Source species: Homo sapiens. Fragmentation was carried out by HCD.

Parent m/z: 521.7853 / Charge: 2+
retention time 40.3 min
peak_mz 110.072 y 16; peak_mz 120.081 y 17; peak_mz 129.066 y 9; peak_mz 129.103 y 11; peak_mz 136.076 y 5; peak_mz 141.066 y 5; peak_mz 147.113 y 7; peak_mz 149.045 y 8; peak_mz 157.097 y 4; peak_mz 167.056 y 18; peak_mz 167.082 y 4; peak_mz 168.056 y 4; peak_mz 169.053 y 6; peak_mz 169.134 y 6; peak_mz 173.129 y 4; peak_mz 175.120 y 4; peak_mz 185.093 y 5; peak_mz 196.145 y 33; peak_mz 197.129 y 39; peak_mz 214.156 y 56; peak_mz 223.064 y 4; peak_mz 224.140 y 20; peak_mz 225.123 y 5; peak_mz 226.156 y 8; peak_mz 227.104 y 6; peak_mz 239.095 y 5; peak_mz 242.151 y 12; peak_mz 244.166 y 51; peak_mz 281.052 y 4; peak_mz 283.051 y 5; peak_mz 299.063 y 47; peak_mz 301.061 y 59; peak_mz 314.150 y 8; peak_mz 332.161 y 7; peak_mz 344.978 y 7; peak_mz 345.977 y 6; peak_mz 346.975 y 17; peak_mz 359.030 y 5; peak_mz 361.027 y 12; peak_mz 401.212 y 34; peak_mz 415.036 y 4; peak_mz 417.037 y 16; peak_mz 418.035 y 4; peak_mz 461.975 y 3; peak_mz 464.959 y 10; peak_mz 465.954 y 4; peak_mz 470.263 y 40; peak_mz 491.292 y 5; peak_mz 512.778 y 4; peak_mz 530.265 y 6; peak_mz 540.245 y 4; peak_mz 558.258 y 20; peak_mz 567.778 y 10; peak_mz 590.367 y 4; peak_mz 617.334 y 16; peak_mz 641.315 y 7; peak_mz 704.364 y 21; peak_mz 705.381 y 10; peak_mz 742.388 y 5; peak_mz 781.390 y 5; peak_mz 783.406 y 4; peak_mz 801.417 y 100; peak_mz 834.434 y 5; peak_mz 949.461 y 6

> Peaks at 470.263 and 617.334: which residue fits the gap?
Delta = 147.071; match: phenylalanine (F) (residue mass 147.068).

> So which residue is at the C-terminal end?
It is lysine (K).

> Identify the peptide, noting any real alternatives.
QLPSFPEPK
Confidence: 0.99
Other contenders: nothing close

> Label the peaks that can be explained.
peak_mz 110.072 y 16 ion ?; peak_mz 120.081 y 17 ion immonium F; peak_mz 129.066 y 9 ion ?; peak_mz 129.103 y 11 ion y1-18; peak_mz 136.076 y 5 ion ?; peak_mz 141.066 y 5 ion ?; peak_mz 147.113 y 7 ion y1; peak_mz 149.045 y 8 ion ?; peak_mz 157.097 y 4 ion int. PS-28; peak_mz 167.056 y 18 ion ?; peak_mz 167.082 y 4 ion int. PS-18; peak_mz 168.056 y 4 ion ?; peak_mz 169.053 y 6 ion ?; peak_mz 169.134 y 6 ion ?; peak_mz 173.129 y 4 ion ?; peak_mz 175.120 y 4 ion ?; peak_mz 185.093 y 5 ion int. PS; peak_mz 196.145 y 33 ion ?; peak_mz 197.129 y 39 ion ?; peak_mz 214.156 y 56 ion a2; peak_mz 223.064 y 4 ion ?; peak_mz 224.140 y 20 ion b2-18; peak_mz 225.123 y 5 ion b2-17; peak_mz 226.156 y 8 ion y2-18; peak_mz 227.104 y 6 ion int. PE; peak_mz 239.095 y 5 ion ?; peak_mz 242.151 y 12 ion b2; peak_mz 244.166 y 51 ion y2; peak_mz 281.052 y 4 ion ?; peak_mz 283.051 y 5 ion ?; peak_mz 299.063 y 47 ion ?; peak_mz 301.061 y 59 ion ?; peak_mz 314.150 y 8 ion int. PSF-18; peak_mz 332.161 y 7 ion int. PSF; peak_mz 344.978 y 7 ion ?; peak_mz 345.977 y 6 ion ?; peak_mz 346.975 y 17 ion ?; peak_mz 359.030 y 5 ion ?; peak_mz 361.027 y 12 ion ?; peak_mz 401.212 y 34 ion y7^2; peak_mz 415.036 y 4 ion ?; peak_mz 417.037 y 16 ion ?; peak_mz 418.035 y 4 ion ?; peak_mz 461.975 y 3 ion ?; peak_mz 464.959 y 10 ion ?; peak_mz 465.954 y 4 ion ?; peak_mz 470.263 y 40 ion y4; peak_mz 491.292 y 5 ion ?; peak_mz 512.778 y 4 ion parent-18^2; peak_mz 530.265 y 6 ion ?; peak_mz 540.245 y 4 ion ?; peak_mz 558.258 y 20 ion int. PSFPE; peak_mz 567.778 y 10 ion ?; peak_mz 590.367 y 4 ion ?; peak_mz 617.334 y 16 ion y5; peak_mz 641.315 y 7 ion ?; peak_mz 704.364 y 21 ion y6; peak_mz 705.381 y 10 ion ?; peak_mz 742.388 y 5 ion ?; peak_mz 781.390 y 5 ion b7-18; peak_mz 783.406 y 4 ion y7-18; peak_mz 801.417 y 100 ion y7; peak_mz 834.434 y 5 ion ?; peak_mz 949.461 y 6 ion ?